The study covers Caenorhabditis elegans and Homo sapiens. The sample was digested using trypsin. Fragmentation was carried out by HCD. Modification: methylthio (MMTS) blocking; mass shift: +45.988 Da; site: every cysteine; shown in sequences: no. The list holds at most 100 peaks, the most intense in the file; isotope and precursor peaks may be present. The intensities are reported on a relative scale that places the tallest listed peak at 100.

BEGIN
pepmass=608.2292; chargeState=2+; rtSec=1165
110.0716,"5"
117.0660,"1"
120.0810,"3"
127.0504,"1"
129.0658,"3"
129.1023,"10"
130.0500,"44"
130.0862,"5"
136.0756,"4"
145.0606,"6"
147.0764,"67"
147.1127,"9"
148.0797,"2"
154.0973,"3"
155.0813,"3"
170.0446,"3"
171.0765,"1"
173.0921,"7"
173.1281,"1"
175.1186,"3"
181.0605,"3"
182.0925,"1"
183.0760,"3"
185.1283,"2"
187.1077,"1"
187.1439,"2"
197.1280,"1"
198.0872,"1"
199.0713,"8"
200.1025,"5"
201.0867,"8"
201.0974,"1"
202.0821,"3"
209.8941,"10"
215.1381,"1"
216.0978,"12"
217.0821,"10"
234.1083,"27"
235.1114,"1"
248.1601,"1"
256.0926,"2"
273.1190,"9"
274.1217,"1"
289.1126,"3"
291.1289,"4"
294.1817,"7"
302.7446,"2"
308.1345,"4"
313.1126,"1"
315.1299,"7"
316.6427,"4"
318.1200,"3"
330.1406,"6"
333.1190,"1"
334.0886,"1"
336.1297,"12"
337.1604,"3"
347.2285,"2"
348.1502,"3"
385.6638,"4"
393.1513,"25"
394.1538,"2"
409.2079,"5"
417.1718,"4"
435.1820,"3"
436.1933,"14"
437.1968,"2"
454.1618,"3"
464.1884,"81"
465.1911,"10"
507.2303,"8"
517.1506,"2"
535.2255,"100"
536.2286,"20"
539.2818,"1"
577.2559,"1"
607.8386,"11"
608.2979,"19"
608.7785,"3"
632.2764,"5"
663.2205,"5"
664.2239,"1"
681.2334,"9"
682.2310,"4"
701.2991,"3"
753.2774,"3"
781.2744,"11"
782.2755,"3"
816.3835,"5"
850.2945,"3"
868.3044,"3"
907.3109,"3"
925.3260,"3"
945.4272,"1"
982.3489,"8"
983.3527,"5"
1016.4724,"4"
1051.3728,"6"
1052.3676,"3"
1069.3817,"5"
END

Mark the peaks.
110.07 is immonium H; 117.07 is SG-CO internal; 127.05 is SG-H2O internal; 129.07 is y1-H2O; 130.05 is y1-NH3; 145.06 is SG internal; 147.08 is y1; 148.08 is y1 13C; 171.08 is a2; 181.06 is b2-H2O; 199.07 is b2; 200.10 is GAA internal; 202.08 is SGG internal; 216.10 is y2-H2O; 217.08 is y2-NH3; 234.11 is y2; 235.11 is y2 13C; 273.12 is y3-H2O; 274.12 is y3-H2O 13C; 289.11 is SGGS internal; 291.13 is y3; 308.13 is a3; 316.64 is b7²⁺; 318.12 is b3-H2O; 330.14 is y4-H2O; 334.09 is PCS internal; 336.13 is b3; 337.16 is HGAA internal; 348.15 is y4; 393.15 is b4; 394.15 is b4 13C; 417.17 is y5-H2O; 435.18 is y5; 436.19 is a5; 437.20 is a5 13C; 454.16 is b10-H2O²⁺; 464.19 is b5; 465.19 is b5 13C; 507.23 is a6; 535.23 is b6; 536.23 is b6 13C; 632.28 is b7; 663.22 is y7-H2O; 664.22 is y7-H2O 13C; 681.23 is y7; 682.23 is y7 13C; 753.28 is a8; 781.27 is b8; 782.28 is b8 13C; 850.29 is b9-H2O; 868.30 is b9; 907.31 is b10-H2O; 925.33 is b10; 982.35 is b11; 983.35 is b11 13C; 1051.37 is b12-H2O; 1052.37 is b12-H2O 13C; 1069.38 is b12

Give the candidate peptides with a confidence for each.
(pyro)-QSHGAAPCSGGSQ
Match confidence: 0.99

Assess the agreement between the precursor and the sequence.
Error in ppm: -0.5 (calculated m/z 608.2295).

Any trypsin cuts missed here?
Zero missed sites.

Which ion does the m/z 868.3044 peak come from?
What appears at m/z 868.3044 is b9, namely the first 9 residues (QSHGAAPCS), charge 1+.

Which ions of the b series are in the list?
b2, b3, b4, b5, b6, b7, b8, b9, b10, b11 and b12.